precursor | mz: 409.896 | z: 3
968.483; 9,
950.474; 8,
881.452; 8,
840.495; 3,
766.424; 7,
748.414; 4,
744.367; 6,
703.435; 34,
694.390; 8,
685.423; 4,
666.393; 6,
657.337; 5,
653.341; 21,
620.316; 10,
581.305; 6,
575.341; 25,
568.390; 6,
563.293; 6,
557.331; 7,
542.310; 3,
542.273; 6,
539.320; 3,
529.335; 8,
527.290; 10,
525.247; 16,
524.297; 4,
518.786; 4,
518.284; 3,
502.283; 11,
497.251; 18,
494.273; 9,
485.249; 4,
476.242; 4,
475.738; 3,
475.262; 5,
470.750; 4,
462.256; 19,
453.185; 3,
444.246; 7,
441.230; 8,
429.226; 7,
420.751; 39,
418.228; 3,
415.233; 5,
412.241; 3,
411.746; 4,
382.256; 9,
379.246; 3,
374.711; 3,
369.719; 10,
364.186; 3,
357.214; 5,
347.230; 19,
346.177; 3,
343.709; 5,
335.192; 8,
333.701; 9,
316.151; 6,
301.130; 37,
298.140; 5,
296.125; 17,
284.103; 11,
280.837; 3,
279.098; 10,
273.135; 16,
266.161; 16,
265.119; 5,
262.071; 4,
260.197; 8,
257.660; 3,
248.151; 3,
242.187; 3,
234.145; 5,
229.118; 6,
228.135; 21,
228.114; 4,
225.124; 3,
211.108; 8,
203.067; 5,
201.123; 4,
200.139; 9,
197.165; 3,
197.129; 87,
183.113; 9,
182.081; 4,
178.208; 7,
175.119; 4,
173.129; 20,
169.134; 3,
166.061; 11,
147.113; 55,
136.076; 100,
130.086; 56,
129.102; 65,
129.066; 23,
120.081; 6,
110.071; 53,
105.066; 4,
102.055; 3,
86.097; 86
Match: [Glu->pyro-Glu]-EIYHKLDSIK (99%)
Modifications: cyclisation to pyroglutamate on the N-terminus | Molecular formula: C57H90N14O16 | Calculated mass: 1226.6659 Da | Stretches of unproven order: E1-I2
Annotation: 86.097: imm(L/I) | 102.055: imm(E) | 110.071: imm(H) | 129.102: y1-18 | 130.086: y1-17 | 136.076: imm(Y) | 147.113: y1 | 173.129: SI-28 internal | 183.113: SI-18 internal | 197.129: a2 | 201.123: SI internal | 203.067: DS internal | 225.124: b2 | 229.118: LD internal | 242.187: y2-18 | 260.197: y2 | 266.161: HK internal | 273.135: YH-28 internal | 280.837: y7(3+) | 298.140: LDS-18 internal | 301.130: YH internal | 316.151: LDS internal | 335.192: y8(3+) | 343.709: y6-17(2+) | 347.230: y3 | 357.214: KLD internal | 374.711: b6-18(2+) | 379.246: HKL internal | 411.746: y7-18(2+) | 412.241: y7-17(2+) | 420.751: y7(2+) | 429.226: YHK internal | 441.230: b7(2+) | 444.246: y4-18 | 462.256: y4 | 475.738: b8-18(2+) | 476.242: b8-18(2+) 13C | 494.273: HKLD internal | 497.251: a4 | 502.283: y8(2+) | 525.247: b4 | 542.310: IYHK internal | 557.331: y5-18 | 575.341: y5 | 653.341: b5 | 685.423: y6-18 | 703.435: y6 | 748.414: b6-18 | 766.424: b6 | 840.495: y7 | 881.452: b7 | 950.474: b8-18 | 968.483: b8

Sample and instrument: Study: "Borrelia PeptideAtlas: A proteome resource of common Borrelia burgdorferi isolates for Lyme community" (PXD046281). Sample source (organism): Borreliella burgdorferi. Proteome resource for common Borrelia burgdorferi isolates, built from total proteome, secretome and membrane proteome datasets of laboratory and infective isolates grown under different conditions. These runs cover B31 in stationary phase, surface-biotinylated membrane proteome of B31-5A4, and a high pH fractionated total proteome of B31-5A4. The sample: run type: fraction series; strain: B31-5A4; extract: total proteome, high pH reversed-phase fractionation; fraction: fraction 2.